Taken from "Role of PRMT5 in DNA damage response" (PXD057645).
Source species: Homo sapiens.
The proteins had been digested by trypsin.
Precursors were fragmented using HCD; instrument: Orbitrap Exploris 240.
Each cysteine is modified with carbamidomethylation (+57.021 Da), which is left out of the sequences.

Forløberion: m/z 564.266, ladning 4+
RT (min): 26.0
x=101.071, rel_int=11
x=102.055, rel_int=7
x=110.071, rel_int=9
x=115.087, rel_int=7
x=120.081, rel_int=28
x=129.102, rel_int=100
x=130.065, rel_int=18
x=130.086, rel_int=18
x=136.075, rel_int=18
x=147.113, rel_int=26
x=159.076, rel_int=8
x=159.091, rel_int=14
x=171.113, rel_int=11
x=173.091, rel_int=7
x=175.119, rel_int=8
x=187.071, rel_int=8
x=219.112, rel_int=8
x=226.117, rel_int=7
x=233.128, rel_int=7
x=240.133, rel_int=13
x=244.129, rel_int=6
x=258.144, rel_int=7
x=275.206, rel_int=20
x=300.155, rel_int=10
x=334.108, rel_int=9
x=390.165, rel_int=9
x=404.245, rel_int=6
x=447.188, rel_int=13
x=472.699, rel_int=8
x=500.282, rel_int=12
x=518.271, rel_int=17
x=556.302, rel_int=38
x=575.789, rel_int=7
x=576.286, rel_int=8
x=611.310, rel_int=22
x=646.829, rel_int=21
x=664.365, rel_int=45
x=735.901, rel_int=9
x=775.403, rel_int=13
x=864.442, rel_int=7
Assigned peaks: 101.071 = imm. Q | 102.055 = imm. E | 129.102 = y1-H2O | 130.086 = y1-NH3 | 136.075 = imm. Y | 147.113 = y1 | 159.076 = GE-CO internal | 159.091 = imm. W | 171.113 = b2 | 173.091 = TA internal | 187.071 = GE internal | 226.117 = QP internal | 240.133 = EK-H2O internal | 244.129 = DK internal | 258.144 = EK internal | 275.206 = y2 | 300.155 = b3 | 334.108 = GEM(+15.99) internal | 390.165 = PYE internal | 404.245 = y3 | 447.188 = b4 | 518.271 = y8(2+) | 575.789 = y9(2+) | 576.286 = y9(2+) M+1 | 611.310 = y10(2+) | 646.829 = y11(2+) | 664.365 = y5 | 775.403 = y6-NH3
Best match: LGEM(+15.99)WNNTAADDKQPYEKK
Assignment confidence: near certain, 99%
Theoretical neutral mass: 2253.0372 Da
Share of listed intensity explained: 74%
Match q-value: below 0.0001
From protein: High mobility group protein B1 (HMGB1, P09429)
Residues: 129-147
Organism: Homo sapiens
Order taken from the database: L1-G2, W5-T8, D12-Q14, P15-Y16